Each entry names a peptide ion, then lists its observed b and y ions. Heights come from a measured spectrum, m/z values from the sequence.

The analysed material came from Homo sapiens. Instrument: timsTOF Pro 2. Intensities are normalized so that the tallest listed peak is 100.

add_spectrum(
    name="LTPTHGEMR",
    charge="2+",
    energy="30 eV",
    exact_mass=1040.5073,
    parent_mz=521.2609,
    mz=np.array([306.159,413.239,435.202,492.223,629.282,730.330,736.362,827.383]),
    y=np.array([67,35,51,81,100,67,58,96]),
    ann=["y2","b4","y3","y4","y5","y6","b7","y7"]
)

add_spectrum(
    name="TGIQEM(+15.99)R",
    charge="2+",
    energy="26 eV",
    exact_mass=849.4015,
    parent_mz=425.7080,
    mz=np.array([272.160,322.154,451.197,529.262,579.255,676.297,692.340,749.361]),
    y=np.array([44,24,66,38,100,27,62,19]),
    ann=["b3","y2","y3","b5","y4","b6","y5","y6"]
)

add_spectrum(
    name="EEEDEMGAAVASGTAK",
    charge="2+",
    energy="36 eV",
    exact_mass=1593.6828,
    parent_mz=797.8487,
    mz=np.array([319.198,376.219,388.135,463.251,503.162,534.288,632.205,633.357,704.394,763.245,775.431,832.452,891.304,963.493,1092.535]),
    y=np.array([17,61,81,46,54,76,47,46,80,20,44,100,19,19,37]),
    ann=["y3","y4","b3","y5","b4","y6","b5","y7","y8","b6","y9","y10","b8","y11","y12"]
)

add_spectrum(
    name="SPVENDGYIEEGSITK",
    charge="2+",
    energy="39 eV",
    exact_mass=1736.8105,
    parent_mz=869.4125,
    mz=np.array([248.160,284.160,413.203,505.298,527.246,634.341,642.273,763.383,862.358,876.467,975.442,1039.531,1096.552,1104.484,1325.622]),
    y=np.array([21,30,100,34,24,8,45,17,19,18,20,7,9,7,8]),
    ann=["y2","b3","b4","y5","b5","y6","b6","y7","b8","y8","b9","y9","y10","b10","y12"]
)

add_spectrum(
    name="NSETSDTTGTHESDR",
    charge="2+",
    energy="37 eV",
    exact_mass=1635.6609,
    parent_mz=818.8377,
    mz=np.array([331.125,506.221,634.231,735.279,744.327,801.349,836.327,902.396,1003.444,1205.503]),
    y=np.array([62,92,54,100,70,30,65,100,95,35]),
    ann=["b3","y4","b6","b7","y6","y7","b8","y8","y9","y11"]
)